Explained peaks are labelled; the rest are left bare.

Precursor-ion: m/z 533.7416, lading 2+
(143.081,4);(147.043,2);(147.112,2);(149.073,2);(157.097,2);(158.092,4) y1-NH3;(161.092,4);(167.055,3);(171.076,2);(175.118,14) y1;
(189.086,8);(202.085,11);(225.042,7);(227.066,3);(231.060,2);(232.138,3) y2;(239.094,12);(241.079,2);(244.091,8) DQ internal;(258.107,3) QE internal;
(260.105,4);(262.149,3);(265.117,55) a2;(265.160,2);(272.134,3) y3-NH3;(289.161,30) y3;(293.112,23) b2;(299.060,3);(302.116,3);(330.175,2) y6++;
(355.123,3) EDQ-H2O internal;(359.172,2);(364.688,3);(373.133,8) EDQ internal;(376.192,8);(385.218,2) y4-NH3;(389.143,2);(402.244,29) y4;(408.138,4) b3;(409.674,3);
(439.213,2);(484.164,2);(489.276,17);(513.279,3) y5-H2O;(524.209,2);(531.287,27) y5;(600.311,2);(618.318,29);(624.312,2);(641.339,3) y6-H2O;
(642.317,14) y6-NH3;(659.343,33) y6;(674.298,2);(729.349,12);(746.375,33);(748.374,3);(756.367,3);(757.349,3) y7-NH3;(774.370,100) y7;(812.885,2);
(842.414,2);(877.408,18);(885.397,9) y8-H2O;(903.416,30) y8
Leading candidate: YEDQELGGR
Match probability: 0.99
PTMs: none | Monoisotopic mass: 1065.4727 Da | Precursor error: -3.8 ppm | Intensity explained: 64% | Bonds covered: 8 of 8 | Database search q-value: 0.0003 | From protein: Tyrosine-protein kinase BAZ1B (Baz1b, A6J0E2) | Species: Rattus norvegicus | Neutral mass: 1065.469 Da
Further peaks fit a co-eluting peptide: STMQELNSR (2+), giving b2 at 189.09 | y2 at 262.15 | y3 at 376.19 | y4 at 489.28 | y5 at 618.32 | y6 at 746.38

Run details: Species: Rattus norvegicus. The digest was prepared with trypsin. Spectra from Q Exactive, fragmentation method HCD.